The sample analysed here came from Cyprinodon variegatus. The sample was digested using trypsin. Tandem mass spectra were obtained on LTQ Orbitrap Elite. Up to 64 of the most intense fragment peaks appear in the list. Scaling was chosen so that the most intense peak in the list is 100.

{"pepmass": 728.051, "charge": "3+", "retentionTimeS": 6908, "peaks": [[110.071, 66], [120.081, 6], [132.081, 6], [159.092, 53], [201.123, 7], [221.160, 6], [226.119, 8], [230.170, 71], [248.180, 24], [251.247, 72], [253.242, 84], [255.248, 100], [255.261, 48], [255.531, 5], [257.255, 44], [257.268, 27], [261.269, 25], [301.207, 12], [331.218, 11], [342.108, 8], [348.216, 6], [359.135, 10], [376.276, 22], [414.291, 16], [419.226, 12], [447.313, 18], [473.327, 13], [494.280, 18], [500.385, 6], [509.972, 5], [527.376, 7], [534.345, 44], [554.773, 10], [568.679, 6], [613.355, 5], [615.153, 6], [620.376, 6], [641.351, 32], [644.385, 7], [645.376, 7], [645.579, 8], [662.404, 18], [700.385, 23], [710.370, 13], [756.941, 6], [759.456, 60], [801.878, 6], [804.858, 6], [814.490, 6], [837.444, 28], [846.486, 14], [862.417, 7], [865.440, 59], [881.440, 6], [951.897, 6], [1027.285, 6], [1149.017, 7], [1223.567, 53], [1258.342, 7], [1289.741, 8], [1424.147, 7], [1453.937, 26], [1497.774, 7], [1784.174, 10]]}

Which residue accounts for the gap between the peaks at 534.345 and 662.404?
With a residue mass of 128.059, glutamine (Q) matches the gap of 128.059.

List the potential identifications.
(+229.16)-TYFSHWGDLSPQSAK(+229.16)
Estimated probability: 99%

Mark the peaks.
imm(H) 110.071, imm(F) 120.081, imm(W) 159.092, intact tag 230.170, b1 331.218, WGD internal 359.135, y1 376.276, y2 447.313, b2 494.280, y3 534.345, b7(2+) 554.773, a3 613.355, b3 641.351, y4-NH3 645.376, y4 662.404, b4-H2O 710.370, y5 759.456, a5 837.444, y6 846.486, b5 865.440, b8 1223.567